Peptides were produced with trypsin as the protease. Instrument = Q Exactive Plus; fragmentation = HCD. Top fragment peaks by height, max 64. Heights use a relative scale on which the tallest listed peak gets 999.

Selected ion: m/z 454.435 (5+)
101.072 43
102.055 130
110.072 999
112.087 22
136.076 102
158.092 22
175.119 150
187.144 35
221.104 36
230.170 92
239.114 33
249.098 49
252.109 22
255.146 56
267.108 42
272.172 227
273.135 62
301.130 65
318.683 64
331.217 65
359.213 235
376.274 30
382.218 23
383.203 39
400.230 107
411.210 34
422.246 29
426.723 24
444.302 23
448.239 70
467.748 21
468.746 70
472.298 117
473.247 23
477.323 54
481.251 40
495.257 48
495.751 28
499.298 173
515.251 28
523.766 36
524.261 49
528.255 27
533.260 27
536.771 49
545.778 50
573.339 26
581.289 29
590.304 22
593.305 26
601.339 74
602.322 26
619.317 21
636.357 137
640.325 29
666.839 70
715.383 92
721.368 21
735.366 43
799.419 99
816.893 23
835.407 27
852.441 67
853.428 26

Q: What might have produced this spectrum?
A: [TMT6plex]-ELENHHTLEHYHVQPR
Match confidence: confident

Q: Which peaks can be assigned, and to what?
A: 175.119 y1+, 272.172 y2+, 400.230 y3+, 499.298 y4+, 636.357 y5+, 318.683 y5++, 799.419 y6+, 468.746 y7++, 533.260 y8++, 640.325 y10++, 359.213 b1+, 472.298 b2+, 601.339 b3+, 715.383 b4+, 852.441 b5+, 426.723 b5++, 495.257 b6++, 545.778 b7++, 602.322 b8++, 666.839 b9++, 735.366 b10++, 816.893 b11++, 158.092 y1-NH3+, 255.146 y2-NH3+, 382.218 y3-H2O+, 383.203 y3-NH3+, 524.261 y8-H2O++, 581.289 y9-NH3++, 835.407 b5-NH3+, 536.771 b7-H2O++, 331.217 a1+, 444.302 a2+, 573.339 a3+, 221.104 internal-HT-H2O, 239.114 internal-HT, 249.098 internal-EH-H2O, 252.109 internal-NH, 267.108 internal-EH, 273.135 internal-HY-CO, 301.130 internal-HY, 528.255 internal-YHVQ, 101.072 immonium Q, 102.055 immonium E, 110.072 immonium H, 112.087 immonium R-NH3, 136.076 immonium Y, 230.170 whole tag

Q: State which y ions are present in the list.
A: y1, y2, y3, y4, y5, y6, y7, y8 and y10.

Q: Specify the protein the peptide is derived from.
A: 2'-5' oligoadenylate synthase (OASL, A0A8V1A4X0), residues 478 to 493; the same sequence is also encoded elsewhere (other genes: 2).